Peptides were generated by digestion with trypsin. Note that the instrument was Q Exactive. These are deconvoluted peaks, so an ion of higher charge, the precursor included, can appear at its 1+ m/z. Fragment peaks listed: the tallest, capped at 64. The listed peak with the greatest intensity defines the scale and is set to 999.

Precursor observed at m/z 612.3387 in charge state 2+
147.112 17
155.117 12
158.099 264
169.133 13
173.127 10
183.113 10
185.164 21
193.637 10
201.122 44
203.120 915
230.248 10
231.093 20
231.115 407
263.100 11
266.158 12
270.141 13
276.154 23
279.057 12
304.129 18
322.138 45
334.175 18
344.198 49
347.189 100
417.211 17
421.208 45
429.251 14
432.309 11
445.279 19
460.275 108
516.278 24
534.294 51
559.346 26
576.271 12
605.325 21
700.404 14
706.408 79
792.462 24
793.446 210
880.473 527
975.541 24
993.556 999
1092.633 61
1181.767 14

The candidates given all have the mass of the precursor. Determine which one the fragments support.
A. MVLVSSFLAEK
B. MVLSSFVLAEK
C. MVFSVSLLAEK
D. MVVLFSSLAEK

Answer B: MVLSSFVLAEK. The b and y ions that match come to 9 for A, 12 for B, 7 for C and 7 for D.

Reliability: 99%
What each peak is: 147.112 -> y1 | 276.154 -> y2 | 347.189 -> y3 | 460.275 -> y4 | 559.346 -> y5 | 706.408 -> y6 | 793.446 -> y7 | 880.473 -> y8 | 993.556 -> y9 | 1092.633 -> y10 | 231.115 -> b2 | 344.198 -> b3 | 975.541 -> y9-H2O | 203.120 -> a2 | 173.127 -> internal-LS-CO | 183.113 -> internal-LS-H2O | 201.122 -> internal-LS | 304.129 -> internal-SSF-H2O | 322.138 -> internal-SSF | 334.175 -> internal-SFV | 421.208 -> internal-SSFV